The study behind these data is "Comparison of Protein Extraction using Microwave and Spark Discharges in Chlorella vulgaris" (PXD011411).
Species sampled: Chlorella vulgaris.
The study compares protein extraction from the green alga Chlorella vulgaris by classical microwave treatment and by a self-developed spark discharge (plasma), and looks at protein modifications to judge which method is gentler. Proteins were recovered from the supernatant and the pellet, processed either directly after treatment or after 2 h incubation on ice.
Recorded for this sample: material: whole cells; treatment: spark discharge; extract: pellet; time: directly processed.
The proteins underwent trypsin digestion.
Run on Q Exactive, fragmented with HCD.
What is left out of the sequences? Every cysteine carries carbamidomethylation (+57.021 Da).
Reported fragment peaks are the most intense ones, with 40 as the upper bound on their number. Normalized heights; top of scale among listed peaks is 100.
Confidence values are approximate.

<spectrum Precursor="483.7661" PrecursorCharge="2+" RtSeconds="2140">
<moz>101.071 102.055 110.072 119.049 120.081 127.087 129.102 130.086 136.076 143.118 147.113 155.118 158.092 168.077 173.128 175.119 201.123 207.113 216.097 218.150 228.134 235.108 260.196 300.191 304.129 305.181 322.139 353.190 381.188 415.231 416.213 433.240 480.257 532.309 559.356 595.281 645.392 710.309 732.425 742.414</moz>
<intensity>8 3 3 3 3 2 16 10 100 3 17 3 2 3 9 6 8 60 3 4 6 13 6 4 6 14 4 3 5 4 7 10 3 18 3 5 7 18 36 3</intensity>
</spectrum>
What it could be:
#1 AYSLVQSAK: secure, 99%
Molecular formula: C43H71N11O14
Calculated monoisotopic mass: 965.5182 Da
Error: -0.6 ppm
Intensity explained: 80%
Species: Chlorella vulgaris
Fragment ions: 147.11 -> y1 | 218.15 -> y2 | 305.18 -> y3 | 433.24 -> y4 | 532.31 -> y5 | 645.39 -> y6 | 732.43 -> y7 | 235.11 -> b2 | 322.14 -> b3 | 129.10 -> y1-18 | 130.09 -> y1-17 | 201.12 -> y2-17 | 415.23 -> y4-18 | 416.21 -> y4-17 | 304.13 -> b3-18 | 207.11 -> a2 | 216.10 -> QS internal | 228.13 -> VQ internal | 300.19 -> SLV internal | 101.07 -> imm(Q) | 136.08 -> imm(Y)